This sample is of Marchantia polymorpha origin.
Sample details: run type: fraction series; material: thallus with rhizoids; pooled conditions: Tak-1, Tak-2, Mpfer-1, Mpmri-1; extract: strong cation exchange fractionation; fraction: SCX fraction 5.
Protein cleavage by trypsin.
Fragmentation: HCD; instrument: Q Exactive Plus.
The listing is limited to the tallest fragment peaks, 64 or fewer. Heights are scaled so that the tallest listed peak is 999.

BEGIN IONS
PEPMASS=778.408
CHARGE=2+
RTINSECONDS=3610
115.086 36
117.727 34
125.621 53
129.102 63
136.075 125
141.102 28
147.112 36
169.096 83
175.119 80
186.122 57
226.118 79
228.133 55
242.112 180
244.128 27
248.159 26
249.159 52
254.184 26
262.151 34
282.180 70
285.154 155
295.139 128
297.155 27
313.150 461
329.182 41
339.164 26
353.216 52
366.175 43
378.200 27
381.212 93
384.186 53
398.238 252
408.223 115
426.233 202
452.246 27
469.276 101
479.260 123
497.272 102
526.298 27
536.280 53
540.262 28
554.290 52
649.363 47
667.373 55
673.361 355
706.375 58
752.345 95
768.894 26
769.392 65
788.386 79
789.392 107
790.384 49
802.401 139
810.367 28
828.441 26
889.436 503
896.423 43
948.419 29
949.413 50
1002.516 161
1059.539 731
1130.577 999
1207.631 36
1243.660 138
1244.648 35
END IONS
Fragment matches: 1130.577 is y12 | 1059.539 is y11 | 889.436 is y9 | 313.150 is b4 | 673.361 is y7 | 398.238 is a5 | 426.233 is b5 | 242.112 is b3 | 1002.516 is y10 | 285.154 is a4 | 802.401 is y8 | 1243.660 is y13 | 295.139 is b4-H2O | 479.260 is b6-H2O | 408.223 is b5-H2O | 497.272 is b6 | 469.276 is a6 | 169.096 is int(PA) | 175.119 is y1 | 226.118 is int(GPA) | 282.180 is int(PAI) | 769.392 is precursor-H2O^2 | 706.375 is y15^2 | 667.373 is b8 | 536.280 is b7-H2O | 554.290 is b7 | 353.216 is int(PAIA) | 649.363 is b8-H2O | 329.182 is int(AGLS) | 141.102 is int(PA-CO) | 244.128 is int(ATA) | 526.298 is a7
Rank 1: SGPAIAGLSEPASATAR (confident)
Elemental formula: C65H110N20O24 | Theoretical neutral mass: 1554.8002 Da | Explained intensity: 79% | Bonds covered: 10 of 16 | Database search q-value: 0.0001 | Neutral mass: 1554.801 Da